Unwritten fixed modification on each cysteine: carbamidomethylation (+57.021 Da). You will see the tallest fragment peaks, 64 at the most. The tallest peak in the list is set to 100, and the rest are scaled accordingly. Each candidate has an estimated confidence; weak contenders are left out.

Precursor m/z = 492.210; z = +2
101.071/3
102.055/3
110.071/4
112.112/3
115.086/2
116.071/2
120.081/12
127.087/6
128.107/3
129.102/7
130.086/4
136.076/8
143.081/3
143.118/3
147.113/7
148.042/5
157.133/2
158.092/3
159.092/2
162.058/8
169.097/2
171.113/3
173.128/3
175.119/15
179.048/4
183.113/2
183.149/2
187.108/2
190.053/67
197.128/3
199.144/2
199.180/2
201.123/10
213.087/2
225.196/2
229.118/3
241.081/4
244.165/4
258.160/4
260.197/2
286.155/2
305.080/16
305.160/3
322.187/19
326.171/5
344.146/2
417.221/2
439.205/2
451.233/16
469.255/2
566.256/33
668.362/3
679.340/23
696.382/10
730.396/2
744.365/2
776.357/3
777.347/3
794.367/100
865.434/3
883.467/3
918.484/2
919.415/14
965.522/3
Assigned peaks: 175.119 [y1 +R], 322.187 [y2 +F], 451.233 [y3 +E], 566.256 [y4 +D], 679.340 [y5 +L], 794.367 [y6 +D], 190.053 [b1 +[Acetyl]-M[Oxidation]], 305.080 [b2 +D], 158.092 [y1-NH3], 305.160 [y2-NH3], 776.357 [y6-H2O], 777.347 [y6-NH3], 241.081 [b2-CH4SO], 162.058 [a1], 201.123 [int. DL-CO], 229.118 [int. DL], 344.146 [int. DLD], 102.055 [imm E], 120.081 [imm F]
Proposed peptide: [Acetyl]-M[Oxidation]DLDEFR, 99%
Modifications: acetylation on the N-terminus and oxidation on M1 | Calculated monoisotopic mass: 982.4066 Da | Share of listed intensity explained: 69% | Cleavages seen: 6 of 6 | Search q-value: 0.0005 | Neutral mass: 982.405 Da

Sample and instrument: Organism(s): Nicotiana benthamiana. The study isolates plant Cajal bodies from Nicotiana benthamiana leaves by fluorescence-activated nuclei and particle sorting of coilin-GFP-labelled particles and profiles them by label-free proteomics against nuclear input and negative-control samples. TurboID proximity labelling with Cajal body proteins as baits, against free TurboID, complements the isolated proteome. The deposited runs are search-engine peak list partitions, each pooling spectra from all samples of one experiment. Conditions of this sample: material: leaf nuclear fractions and isolated Cajal bodies; extract: fluorescence-activated sorted nuclei and particles, crosslink reversed; method: label-free, Orbitrap Exploris 480, top20 HCD; pooled peak list. The digesting enzyme was trypsin. Fragment m/z values are singly charged equivalents where a charge could be assigned, and as recorded otherwise.